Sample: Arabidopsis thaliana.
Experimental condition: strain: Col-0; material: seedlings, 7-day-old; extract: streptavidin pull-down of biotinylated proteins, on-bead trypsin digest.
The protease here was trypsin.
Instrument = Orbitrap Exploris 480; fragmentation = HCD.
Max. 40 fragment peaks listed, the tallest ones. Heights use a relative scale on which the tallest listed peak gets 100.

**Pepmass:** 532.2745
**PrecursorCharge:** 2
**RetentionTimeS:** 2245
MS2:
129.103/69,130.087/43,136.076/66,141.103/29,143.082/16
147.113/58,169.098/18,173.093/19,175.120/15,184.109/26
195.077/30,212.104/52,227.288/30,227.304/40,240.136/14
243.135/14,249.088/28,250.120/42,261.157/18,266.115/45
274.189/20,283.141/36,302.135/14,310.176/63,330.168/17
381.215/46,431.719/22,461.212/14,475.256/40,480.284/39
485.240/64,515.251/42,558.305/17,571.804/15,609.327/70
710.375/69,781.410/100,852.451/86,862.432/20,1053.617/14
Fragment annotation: 147.113 -> y1 +K | 310.176 -> y2 +Y | 381.215 -> y3 +A | 480.284 -> y4 +V | 609.327 -> y5 +E | 710.375 -> y6 +T | 781.410 -> y7 +A | 852.451 -> y8 +A | 475.256 -> y9^2 +P | 212.104 -> b2 +NP | 283.141 -> b3 +A | 129.103 -> y1-H2O | 130.087 -> y1-NH3 | 195.077 -> b2-NH3 | 266.115 -> b3-NH3 | 184.109 -> a2 | 141.103 -> int PA-CO | 143.082 -> int AA | 169.098 -> int PA | 173.093 -> int AT | 240.136 -> int PAA | 302.135 -> int ATE | 330.168 -> int TEV | 136.076 -> immonium Y
Best candidate: NPAATEVAYK
Confidence in the match: 99%
Molecular formula: C47H74N12O16; Matched intensity: 72%; Cleavages seen: 9 of 9; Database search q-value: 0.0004; Residues the ladder does not order: none